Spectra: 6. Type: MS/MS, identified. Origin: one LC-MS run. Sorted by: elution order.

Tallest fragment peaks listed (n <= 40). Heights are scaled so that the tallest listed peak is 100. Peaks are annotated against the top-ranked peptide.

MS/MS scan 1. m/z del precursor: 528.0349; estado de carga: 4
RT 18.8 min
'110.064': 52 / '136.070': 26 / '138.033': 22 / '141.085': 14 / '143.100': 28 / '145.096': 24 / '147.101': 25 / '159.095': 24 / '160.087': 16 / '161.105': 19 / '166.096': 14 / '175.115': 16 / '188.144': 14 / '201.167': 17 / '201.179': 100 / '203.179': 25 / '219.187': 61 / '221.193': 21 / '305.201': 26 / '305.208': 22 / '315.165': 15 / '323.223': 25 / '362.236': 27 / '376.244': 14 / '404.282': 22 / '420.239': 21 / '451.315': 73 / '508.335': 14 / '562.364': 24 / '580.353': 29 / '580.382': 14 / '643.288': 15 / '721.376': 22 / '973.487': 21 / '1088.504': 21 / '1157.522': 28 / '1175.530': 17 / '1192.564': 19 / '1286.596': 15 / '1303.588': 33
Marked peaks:
451.315,y1
580.353,y2
362.236,b1
721.376,b4
973.487,b6
1088.504,b7
1175.530,b8
1303.588,b9
1157.522,b8-H2O
643.288,b9-H2O²⁺
Shortlist: {"[iTRAQ8plex]-GPFDHDDSQILEK[iTRAQ8plex]": "99%"}
PTMs: an iTRAQ 8-plex tag on the N-terminus and an iTRAQ 8-plex tag on K13 | Chemical formula: C79[13C]14H145N23[15N]2O30 | Calculated mass: 2108.1000 Da | Explained intensity: 28% | Bond coverage: 8 of 12 | Precursor neutral mass: 2108.110 Da

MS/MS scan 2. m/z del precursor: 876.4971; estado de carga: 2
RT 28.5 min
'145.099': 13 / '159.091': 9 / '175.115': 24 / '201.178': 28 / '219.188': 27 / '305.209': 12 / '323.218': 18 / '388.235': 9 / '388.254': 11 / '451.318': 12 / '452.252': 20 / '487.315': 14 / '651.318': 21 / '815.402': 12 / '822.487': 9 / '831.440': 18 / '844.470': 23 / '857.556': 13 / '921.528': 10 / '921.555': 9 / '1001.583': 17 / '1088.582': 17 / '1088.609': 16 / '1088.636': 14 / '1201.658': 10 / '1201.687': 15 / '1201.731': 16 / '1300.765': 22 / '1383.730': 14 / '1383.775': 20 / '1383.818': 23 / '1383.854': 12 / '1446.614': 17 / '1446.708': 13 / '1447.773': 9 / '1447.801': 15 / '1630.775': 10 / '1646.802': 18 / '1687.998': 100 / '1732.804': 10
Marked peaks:
831.440,y7
1088.582,y10
1201.658,y11
452.252,b1
921.528,b6
487.315,b2-CH4SO
Shortlist: {"[iTRAQ8plex]-M[Oxidation]VISAVPSIEMVR": "90%"}
PTMs: an iTRAQ 8-plex tag on the N-terminus and oxidation on M1 | Chemical formula: C69[13C]7H134N19[15N]O22S2 | Calculated mass: 1750.9628 Da | Explained intensity: 13% | Bond coverage: 4 of 12 | Precursor neutral mass: 1750.980 Da

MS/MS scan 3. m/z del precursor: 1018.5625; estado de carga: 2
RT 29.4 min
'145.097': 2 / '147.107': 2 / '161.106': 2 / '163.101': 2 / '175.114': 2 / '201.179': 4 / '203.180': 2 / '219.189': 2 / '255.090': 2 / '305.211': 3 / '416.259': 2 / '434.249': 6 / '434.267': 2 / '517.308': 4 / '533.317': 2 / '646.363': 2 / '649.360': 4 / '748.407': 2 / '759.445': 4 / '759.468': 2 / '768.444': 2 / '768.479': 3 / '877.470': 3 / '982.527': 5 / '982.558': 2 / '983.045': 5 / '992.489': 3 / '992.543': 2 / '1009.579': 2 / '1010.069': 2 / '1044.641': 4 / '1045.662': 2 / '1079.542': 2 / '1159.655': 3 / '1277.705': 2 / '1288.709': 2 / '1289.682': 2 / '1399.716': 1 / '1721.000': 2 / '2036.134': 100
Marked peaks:
416.259,y3
517.308,y4
646.363,y5
759.445,y6
1159.655,y10
434.249,b1
649.360,b4
748.407,b5
877.470,b6
992.489,b7
1079.542,b8
Shortlist: {"[iTRAQ8plex]-ESGAVEDSVVLETLQR": "90%"}
PTMs: an iTRAQ 8-plex tag on the N-terminus | Chemical formula: C79[13C]7H146N23[15N]O32 | Calculated mass: 2035.0740 Da | Explained intensity: 17% | Bond coverage: 10 of 15 | Precursor neutral mass: 2035.110 Da

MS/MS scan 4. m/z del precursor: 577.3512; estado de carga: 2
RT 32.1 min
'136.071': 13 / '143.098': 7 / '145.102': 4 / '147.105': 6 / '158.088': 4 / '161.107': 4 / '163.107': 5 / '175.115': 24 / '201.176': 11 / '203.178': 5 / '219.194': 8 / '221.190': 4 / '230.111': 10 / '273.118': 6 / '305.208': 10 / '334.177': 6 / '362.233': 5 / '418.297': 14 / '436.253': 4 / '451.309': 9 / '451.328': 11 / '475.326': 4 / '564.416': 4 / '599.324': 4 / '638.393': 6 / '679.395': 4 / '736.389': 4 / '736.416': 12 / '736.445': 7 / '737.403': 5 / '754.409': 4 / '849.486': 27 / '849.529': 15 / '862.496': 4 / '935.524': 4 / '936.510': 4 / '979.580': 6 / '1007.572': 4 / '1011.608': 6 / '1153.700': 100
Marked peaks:
736.389,y6
418.297,b1
475.326,b2
638.393,b3
979.580,b6
273.118,y2-NH3
Shortlist: {"[iTRAQ8plex]-IGYLLDR": "90%"}
PTMs: an iTRAQ 8-plex tag on the N-terminus | Chemical formula: C46[13C]7H88N13[15N]O14 | Calculated mass: 1152.6810 Da | Explained intensity: 10% | Bond coverage: 4 of 6 | Precursor neutral mass: 1152.688 Da

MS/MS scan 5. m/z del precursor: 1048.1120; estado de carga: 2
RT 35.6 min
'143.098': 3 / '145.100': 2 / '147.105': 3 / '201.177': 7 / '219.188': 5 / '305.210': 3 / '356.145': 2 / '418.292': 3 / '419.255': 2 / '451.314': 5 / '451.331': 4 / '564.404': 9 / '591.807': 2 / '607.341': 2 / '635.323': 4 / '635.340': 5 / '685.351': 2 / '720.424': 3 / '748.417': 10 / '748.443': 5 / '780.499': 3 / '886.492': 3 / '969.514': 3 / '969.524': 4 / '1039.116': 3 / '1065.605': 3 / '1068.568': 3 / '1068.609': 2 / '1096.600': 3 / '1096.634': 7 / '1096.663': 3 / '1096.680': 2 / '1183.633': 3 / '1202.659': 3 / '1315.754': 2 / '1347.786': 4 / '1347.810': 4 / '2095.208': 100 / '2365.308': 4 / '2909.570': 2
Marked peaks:
451.314,y1
564.404,y2
1347.786,y9
419.255,b1
635.323,b3
748.417,b4
607.341,a3
720.424,a4
Shortlist: {"[iTRAQ8plex]-NSELPEEVITDLK[iTRAQ8plex]": "90%"}
PTMs: an iTRAQ 8-plex tag on the N-terminus and an iTRAQ 8-plex tag on K13 | Chemical formula: C78[13C]14H155N21[15N]2O31 | Calculated mass: 2094.1670 Da | Explained intensity: 16% | Bond coverage: 5 of 12 | Precursor neutral mass: 2094.209 Da

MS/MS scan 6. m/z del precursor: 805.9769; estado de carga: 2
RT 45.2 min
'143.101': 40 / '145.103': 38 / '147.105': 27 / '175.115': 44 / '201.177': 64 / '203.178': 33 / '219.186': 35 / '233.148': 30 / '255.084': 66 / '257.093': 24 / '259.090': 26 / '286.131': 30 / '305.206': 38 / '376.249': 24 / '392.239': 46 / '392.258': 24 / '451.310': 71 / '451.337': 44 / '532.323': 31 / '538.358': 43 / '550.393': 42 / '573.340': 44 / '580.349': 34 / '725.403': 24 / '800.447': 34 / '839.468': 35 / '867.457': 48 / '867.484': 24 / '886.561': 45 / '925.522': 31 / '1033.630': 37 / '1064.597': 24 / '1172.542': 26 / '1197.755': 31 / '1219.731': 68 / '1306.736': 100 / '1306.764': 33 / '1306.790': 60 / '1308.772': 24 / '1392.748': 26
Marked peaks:
175.115,y1
573.340,y5
1033.630,y9
392.239,b1
725.403,b3
925.522,b5
Shortlist: {"[iTRAQ8plex]-SWFLSLPTSIR": "90%"}
PTMs: an iTRAQ 8-plex tag on the N-terminus | Chemical formula: C69[13C]7H119N18[15N]O19 | Calculated mass: 1609.9135 Da | Explained intensity: 15% | Bond coverage: 6 of 10 | Precursor neutral mass: 1609.939 Da

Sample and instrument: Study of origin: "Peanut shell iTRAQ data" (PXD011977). The sample derives from Arachis hypogaea. Protease used: trypsin. Spectra were acquired on TripleTOF 5600.